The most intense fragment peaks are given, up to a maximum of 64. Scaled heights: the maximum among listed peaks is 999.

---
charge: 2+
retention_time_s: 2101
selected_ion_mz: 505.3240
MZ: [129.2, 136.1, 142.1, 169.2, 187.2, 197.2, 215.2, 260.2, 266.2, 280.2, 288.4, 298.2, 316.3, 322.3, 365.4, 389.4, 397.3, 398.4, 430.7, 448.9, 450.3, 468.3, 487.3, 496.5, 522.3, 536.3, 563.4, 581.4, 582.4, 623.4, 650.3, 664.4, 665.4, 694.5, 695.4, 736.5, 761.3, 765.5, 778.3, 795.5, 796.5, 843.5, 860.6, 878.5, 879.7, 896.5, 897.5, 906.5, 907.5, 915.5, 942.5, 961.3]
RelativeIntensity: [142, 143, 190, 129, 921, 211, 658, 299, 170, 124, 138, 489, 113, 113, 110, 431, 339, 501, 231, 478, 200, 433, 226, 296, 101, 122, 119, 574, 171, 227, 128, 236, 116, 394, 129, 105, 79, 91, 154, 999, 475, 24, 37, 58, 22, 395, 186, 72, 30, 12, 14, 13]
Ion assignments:
187.2,a2
197.2,b2-H2O
215.2,b2
260.2,y2
298.2,b3-H2O
316.3,b3
397.3,y3
398.4,y7^2
448.9,y8^2
450.3,y4-H2O
468.3,y4
496.5,precursor-H2O^2
563.4,y5-H2O
581.4,y5
582.4,y5 iso1
694.5,y6
695.4,y6 iso1
795.5,y7
796.5,y7 iso1
860.6,b8-H2O
896.5,y8
897.5,y8 iso1
Proposed sequence: LTTLLAHKL
P(correct): 99%
Other possibilities: none
Modified residues: none
Molecular formula: C47H84N12O12
Monoisotopic mass: 1008.6332 Da
Precursor mass error: +0.3 ppm
Intensity explained: 69%
Bonds covered: 7 of 8
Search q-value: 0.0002
Protein match: WD repeat-containing protein 91 (Wdr91, Q7TMQ7)
Protein positions: 740-748
Species: Mus musculus
Observed mass: 1008.633 Da

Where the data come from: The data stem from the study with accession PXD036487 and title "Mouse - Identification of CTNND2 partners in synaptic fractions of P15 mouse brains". Derived from Mus musculus. Enzyme: trypsin. Which instrument and fragmentation? Orbitrap Fusion and HCD. Fragments were measured at unit resolution, so match them within 0.5 m/z.